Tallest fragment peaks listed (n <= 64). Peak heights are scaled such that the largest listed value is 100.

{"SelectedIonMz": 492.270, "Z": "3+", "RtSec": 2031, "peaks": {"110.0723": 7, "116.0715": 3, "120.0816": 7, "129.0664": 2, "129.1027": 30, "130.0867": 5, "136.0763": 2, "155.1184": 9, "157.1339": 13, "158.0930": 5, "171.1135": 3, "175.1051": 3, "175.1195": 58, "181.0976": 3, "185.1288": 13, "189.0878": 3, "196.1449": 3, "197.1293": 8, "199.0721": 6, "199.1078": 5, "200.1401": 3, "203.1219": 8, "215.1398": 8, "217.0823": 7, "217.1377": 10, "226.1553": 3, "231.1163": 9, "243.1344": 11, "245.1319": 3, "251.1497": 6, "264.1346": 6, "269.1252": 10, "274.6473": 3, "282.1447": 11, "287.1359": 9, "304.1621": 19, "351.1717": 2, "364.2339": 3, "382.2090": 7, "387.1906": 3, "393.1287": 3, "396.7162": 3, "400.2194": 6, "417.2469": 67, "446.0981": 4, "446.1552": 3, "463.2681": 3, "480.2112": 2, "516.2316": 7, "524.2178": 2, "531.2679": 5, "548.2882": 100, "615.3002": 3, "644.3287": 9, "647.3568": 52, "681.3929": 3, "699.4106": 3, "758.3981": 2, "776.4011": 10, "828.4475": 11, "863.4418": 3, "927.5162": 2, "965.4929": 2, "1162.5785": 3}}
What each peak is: y1 at 175.1195; y2 at 304.1621; y3 at 417.2469; y4 at 548.2882; y4++ at 274.6473; y5 at 647.3568; y6 at 776.4011; y10 at 1162.5785; b2 at 185.1288; b7 at 699.4106; b8 at 828.4475; b9 at 927.5162; y1-NH3 at 158.0930; y2-NH3 at 287.1359; y3-NH3 at 400.2194; b4-NH3++ at 197.1293; b7-H2O at 681.3929; a2 at 157.1339; internal-PT-CO at 171.1135; internal-PT-H2O at 181.0976; internal-TS at 189.0878; internal-SE-H2O at 199.0721; internal-PT at 199.1078; internal-AK at 200.1401; internal-VM-CO at 203.1219; internal-LE-CO at 215.1398; internal-SE at 217.0823; internal-ML-CO at 217.1377; internal-KP at 226.1553; internal-VM at 231.1163; internal-LE at 243.1344; internal-ML at 245.1319; internal-PTTS at 387.1906; internal-PTTSE at 516.2316; internal-PTTSEV at 615.3002
Peptide candidates:
#1 LAKPTTSEVMLER [near certain, 99%]
Matched intensity: 75%; Taxon: Homo sapiens; Measured neutral mass: 1473.788 Da; Order not shown by the fragments: L1-A2, P4-S7

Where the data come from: The sample was prepared from Homo sapiens. Method used for fragmentation: HCD.